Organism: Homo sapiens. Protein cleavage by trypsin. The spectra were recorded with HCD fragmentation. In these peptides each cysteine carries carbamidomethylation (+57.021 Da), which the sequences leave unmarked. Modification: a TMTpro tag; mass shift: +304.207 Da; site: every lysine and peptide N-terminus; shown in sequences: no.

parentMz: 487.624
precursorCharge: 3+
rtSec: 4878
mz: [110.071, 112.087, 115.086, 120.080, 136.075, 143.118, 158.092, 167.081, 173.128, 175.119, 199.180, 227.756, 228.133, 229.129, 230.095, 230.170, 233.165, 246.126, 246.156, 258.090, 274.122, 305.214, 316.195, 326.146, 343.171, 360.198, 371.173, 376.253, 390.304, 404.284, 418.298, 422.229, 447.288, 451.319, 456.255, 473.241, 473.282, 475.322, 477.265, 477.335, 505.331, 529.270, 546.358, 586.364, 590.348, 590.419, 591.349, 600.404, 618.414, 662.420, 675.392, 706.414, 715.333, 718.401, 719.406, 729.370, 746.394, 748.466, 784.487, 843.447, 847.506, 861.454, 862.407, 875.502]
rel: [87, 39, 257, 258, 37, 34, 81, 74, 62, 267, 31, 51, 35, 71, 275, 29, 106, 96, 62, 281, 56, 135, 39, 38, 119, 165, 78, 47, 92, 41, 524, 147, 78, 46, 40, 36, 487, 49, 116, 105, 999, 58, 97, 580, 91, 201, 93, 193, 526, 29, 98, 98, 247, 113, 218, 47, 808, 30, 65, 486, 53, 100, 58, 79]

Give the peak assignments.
[(175.12, "y1 +R"), (246.16, "y2 +A"), (360.20, "y3 +N"), (473.28, "y4 +L"), (586.36, "y5 +I"), (746.39, "y6 +C"), (843.45, "y7 +P"), (422.23, "y7^2"), (418.30, "b1 +L"), (505.33, "b2 +S"), (618.41, "b3 +L"), (875.50, "b5 +PC"), (158.09, "y1-NH3"), (229.13, "y2-NH3"), (343.17, "y3-NH3"), (456.26, "y4-NH3"), (729.37, "y6-NH3"), (600.40, "b3-H2O"), (390.30, "a1"), (477.34, "a2"), (590.42, "a3"), (847.51, "a5"), (228.13, "int(LN)"), (230.10, "int(PC-CO)"), (246.13, "int(CI-CO)"), (258.09, "int(PC)"), (274.12, "int(CI)"), (371.17, "int(LPC)"), (112.09, "R-NH3 immonium"), (305.21, "cleaved tag")]

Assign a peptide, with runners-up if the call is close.
1. LSLPCILNAR: very high, 99%